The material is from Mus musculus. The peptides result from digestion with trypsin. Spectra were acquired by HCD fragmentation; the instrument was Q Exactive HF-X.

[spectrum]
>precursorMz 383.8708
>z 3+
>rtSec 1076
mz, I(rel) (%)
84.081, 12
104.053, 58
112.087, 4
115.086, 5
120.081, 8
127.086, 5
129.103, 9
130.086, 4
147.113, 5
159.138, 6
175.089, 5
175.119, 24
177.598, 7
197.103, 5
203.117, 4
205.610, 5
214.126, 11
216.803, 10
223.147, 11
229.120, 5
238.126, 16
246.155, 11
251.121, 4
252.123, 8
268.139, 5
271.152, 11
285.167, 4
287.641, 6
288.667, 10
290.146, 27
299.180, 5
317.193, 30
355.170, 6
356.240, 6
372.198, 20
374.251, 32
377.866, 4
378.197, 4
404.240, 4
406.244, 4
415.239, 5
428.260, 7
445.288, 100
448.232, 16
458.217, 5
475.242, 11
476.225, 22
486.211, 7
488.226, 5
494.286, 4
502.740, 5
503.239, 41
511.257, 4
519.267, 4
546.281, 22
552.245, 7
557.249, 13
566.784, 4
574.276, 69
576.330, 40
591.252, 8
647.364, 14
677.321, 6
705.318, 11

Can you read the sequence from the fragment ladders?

The precursor, m/z 383.8708 with charge state 3+, has neutral mass 1148.591 Da.

y ladder from the C-terminus, baseline water + proton = 19.018:
y1 147.113: +128.095 = K
y3 374.251: +227.138 = a gap that may be A + R, or L/I + N, or Q + V (this step gives no order)
y4 445.288: +71.037 = A
y5 576.330: +131.042 = M
y6 647.364: +71.034 = A
From the final y ion to the full peptide (MH+): 502.23 = residues not identified by this step

Reading the b ions from the N-terminus, with a proton (1.007) as the start:
b2 285.167: +284.160 = a gap that may be Q + R (this step gives no order)
b3 372.198: +87.031 = S
b4 503.239: +131.041 = M
b5 574.276: +71.037 = A
b6 705.318: +131.042 = M

What the steps support is {284.160}SMAMA{227.138}K; they leave the rest open.

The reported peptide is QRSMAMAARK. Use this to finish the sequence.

Gap 284.160 -> QR (284.160)
Gap 227.138 -> AR (227.138)
Its calculated mass is 1148.591 Da, and the precursor gives 1148.591.

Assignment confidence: 99%
Fragment assignments: [(147.113, "y1"), (374.251, "y3"), (445.288, "y4"), (223.147, "y4^2+"), (576.330, "y5"), (288.667, "y5^2+"), (647.364, "y6"), (285.167, "b2"), (372.198, "b3"), (503.239, "b4"), (252.123, "b4^2+"), (574.276, "b5"), (287.641, "b5^2+"), (705.318, "b6"), (129.103, "y1-H2O"), (130.086, "y1-NH3"), (356.240, "y3-H2O"), (428.260, "y4-NH3"), (268.139, "b2-NH3"), (355.170, "b3-NH3"), (177.598, "b3-H2O^2+"), (486.211, "b4-NH3"), (557.249, "b5-NH3"), (475.242, "a4"), (546.281, "a5"), (677.321, "a6"), (377.866, "p-H2O^3+"), (378.197, "p-NH3^3+"), (299.180, "int. AAR"), (84.081, "immonium K-NH3"), (104.053, "immonium M"), (112.087, "immonium R-NH3")]